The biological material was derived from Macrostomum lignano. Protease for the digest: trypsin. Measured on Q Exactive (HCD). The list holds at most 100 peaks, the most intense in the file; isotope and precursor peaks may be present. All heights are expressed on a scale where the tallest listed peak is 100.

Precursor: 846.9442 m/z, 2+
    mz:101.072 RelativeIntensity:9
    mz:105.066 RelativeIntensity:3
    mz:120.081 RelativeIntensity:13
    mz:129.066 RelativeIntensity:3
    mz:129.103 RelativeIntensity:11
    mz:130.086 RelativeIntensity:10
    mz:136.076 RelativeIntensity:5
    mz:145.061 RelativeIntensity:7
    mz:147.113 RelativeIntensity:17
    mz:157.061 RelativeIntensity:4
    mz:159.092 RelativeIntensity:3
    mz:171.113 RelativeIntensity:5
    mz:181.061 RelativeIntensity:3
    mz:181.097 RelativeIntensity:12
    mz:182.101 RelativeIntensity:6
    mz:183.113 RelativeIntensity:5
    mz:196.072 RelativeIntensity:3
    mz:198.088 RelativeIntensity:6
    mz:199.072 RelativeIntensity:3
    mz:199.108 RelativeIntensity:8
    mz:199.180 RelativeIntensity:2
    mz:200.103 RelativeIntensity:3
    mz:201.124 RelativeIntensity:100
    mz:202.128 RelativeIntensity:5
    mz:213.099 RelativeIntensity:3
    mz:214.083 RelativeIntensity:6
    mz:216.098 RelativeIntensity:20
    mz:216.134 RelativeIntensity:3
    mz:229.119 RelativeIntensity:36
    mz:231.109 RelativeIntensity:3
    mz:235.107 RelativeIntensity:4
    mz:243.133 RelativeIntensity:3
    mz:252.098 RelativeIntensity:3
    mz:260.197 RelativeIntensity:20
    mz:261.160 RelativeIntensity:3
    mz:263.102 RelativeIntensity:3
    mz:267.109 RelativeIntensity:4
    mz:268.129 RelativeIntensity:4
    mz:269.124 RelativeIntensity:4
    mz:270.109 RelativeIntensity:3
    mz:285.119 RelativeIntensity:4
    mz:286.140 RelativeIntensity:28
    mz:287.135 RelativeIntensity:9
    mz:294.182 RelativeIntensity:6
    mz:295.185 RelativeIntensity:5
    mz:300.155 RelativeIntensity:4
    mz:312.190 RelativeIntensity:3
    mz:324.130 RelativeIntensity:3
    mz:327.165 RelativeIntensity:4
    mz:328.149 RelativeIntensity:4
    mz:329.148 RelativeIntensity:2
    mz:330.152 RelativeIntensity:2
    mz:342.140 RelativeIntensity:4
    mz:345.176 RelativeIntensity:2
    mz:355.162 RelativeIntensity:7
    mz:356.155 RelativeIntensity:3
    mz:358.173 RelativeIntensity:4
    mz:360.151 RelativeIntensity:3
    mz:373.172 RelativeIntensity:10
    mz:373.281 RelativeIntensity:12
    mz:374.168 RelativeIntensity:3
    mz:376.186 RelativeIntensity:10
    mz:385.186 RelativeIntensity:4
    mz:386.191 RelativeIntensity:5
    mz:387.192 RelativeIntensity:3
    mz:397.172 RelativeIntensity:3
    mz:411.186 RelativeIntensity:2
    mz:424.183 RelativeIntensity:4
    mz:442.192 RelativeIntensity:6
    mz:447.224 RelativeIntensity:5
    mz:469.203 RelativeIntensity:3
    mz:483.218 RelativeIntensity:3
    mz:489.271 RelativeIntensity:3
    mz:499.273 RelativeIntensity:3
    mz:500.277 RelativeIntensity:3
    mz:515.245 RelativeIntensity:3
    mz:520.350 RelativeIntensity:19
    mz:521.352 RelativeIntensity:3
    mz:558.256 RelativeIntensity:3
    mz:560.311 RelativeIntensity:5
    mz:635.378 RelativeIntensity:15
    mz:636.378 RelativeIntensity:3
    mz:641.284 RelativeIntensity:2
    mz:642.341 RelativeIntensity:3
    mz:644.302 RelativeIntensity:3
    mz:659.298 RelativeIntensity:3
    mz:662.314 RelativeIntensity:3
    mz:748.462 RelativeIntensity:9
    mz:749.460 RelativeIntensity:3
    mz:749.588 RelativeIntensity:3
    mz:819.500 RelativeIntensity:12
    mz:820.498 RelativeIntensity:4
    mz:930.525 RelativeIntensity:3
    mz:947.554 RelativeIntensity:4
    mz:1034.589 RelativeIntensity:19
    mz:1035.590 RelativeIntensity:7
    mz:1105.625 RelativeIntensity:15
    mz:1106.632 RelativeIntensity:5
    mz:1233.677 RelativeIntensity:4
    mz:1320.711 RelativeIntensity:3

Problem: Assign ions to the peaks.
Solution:
immonium Q	101.072
immonium F	120.081
y1-H2O	129.103
y1-NH3	130.086
internal GS	145.061
y1	147.113
internal LG	171.113
internal SQ-H2O	198.088
internal QA	200.103
a2	201.124
a2 iso1	202.128
internal SQ	216.098
b2	229.119
internal DF-CO	235.107
y2	260.197
internal FL	261.160
internal DF	263.102
b3-H2O	268.129
internal SQA-H2O	269.124
b3	286.140
internal SQA	287.135
internal ALD	300.155
a4	345.176
b4-H2O	355.162
internal ASQA	358.173
internal GSSQ	360.151
b4	373.172
y3	373.281
internal SSQA	374.168
internal LDF	376.186
b5-H2O	442.192
internal ALDF	447.224
internal LDFL	489.271
y4	520.350
y4 iso1	521.352
y5	635.378
y5 iso1	636.378
b7-H2O	641.284
b7	659.298
y6	748.462
y6 iso1	749.460
y7	819.500
y7 iso1	820.498
y8-NH3	930.525
y8	947.554
y9	1034.589
y9 iso1	1035.590
y10	1105.625
y10 iso1	1106.632
y11	1233.677
y12	1320.711

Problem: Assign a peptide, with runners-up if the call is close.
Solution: DLGSSQASQALDFLLK (99%)

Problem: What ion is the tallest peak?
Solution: That's a2 at m/z 201.124, in other words the first 2 residues (DL), charge 1+, minus CO.

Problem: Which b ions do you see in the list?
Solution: b2, b3, b4 and b7.